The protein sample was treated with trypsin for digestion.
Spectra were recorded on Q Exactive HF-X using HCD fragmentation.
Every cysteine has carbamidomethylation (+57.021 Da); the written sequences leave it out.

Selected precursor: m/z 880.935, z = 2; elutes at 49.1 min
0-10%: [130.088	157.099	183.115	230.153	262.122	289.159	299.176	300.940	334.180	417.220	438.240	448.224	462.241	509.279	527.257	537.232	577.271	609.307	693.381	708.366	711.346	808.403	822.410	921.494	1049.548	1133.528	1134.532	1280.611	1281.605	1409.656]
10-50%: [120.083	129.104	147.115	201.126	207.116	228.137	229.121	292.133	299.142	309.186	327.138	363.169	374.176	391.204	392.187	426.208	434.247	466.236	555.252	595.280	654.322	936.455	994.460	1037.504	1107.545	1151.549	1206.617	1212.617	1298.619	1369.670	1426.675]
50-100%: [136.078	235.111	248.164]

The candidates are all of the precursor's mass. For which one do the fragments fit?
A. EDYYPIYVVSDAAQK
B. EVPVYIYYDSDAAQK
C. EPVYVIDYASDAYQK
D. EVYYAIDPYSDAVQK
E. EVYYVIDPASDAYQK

E

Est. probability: 99%
Ion assignments: 147.115: y1; 438.240: y3; 509.279: y4; 711.346: y6; 994.460: y9; 1107.545: y10; 1206.617: y11; 1369.670: y12; 229.121: b2; 392.187: b3; 555.252: b4; 654.322: b5; 129.104: y1-H2O; 130.088: y1-NH3; 374.176: b3-H2O; 201.126: a2; 527.257: a4; 363.169: internal AYQ; 426.208: internal VYY; 136.078: Y immonium